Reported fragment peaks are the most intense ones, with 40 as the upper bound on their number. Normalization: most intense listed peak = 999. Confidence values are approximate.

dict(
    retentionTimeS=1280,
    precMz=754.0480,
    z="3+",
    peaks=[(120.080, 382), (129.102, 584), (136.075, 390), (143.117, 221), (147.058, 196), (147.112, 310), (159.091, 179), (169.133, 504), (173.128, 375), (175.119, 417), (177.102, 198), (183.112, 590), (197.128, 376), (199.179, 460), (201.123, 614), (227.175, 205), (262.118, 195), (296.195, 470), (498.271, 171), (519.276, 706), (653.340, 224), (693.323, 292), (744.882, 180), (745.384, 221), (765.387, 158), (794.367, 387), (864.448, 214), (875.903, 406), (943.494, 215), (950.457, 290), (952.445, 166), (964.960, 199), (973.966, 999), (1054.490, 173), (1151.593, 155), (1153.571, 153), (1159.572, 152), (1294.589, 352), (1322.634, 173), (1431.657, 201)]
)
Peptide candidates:
- VTIPVFTAHGTADGVTC[Propionamide]PTSSK (40%)
Explained peaks:
ion	m/z
y(1)	147.112
y(5)	519.276
y(6)	693.323
y(7)	794.367
y(9)	950.457
y(13)	1294.589
y(14)	1431.657
y(17) 2+	875.903
y(19) 2+	973.966
b(2)	201.123
y(1)-H2O	129.102
y(19)-H2O 2+	964.960
b(2)-H2O	183.112
b(3)-H2O	296.195
a(2)	173.128
internal-PV-CO	169.133
internal-PV	197.128
internal-PVFTAH	653.340
imm. F	120.080

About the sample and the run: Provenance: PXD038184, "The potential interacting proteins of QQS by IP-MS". Material from Arabidopsis thaliana was analysed. The sample: material: anthers; time: flower stage 12-15; extract: immunoprecipitate. Enzymatic digestion was performed using trypsin. The fragmentation method was HCD, and the measurements were made on LTQ.